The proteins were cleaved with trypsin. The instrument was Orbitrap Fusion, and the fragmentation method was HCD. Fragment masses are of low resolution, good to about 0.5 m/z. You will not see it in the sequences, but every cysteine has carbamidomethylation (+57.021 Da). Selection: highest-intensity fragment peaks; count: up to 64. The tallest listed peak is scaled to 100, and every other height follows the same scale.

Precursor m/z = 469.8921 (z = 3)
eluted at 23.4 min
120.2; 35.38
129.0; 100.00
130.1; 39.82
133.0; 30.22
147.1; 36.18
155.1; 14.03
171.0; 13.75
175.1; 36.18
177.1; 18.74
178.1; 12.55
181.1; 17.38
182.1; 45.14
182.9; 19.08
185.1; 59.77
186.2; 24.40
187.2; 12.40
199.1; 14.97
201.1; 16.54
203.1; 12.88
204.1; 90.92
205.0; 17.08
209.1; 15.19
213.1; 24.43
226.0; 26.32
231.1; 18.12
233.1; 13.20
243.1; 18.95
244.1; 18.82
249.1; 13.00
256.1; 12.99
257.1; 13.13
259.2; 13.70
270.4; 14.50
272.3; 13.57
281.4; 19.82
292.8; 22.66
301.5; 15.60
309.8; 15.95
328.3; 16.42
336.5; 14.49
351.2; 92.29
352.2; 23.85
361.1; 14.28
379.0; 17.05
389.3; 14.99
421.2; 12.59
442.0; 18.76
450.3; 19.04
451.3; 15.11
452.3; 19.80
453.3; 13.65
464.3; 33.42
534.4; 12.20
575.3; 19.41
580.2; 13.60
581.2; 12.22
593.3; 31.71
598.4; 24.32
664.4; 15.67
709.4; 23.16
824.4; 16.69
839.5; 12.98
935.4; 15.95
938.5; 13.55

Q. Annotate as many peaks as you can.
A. 147.1: y1 +K, 204.1: y2 +G, 351.2: y3 +F, 464.3: y4 +L, 593.3: y5 +E, 664.4: y6 +A, 824.4: y7 +C, 598.4: y10 2+ +DKQ, 213.1: b2 +DP, 292.8: b5 2+ +DKQ, 129.0: y1-H2O, 575.3: y5-H2O, 185.1: a2, 120.2: imm(F), 352.2: y3 iso1

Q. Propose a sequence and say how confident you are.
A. {"DPDKQCAELFGK": "almost certain"}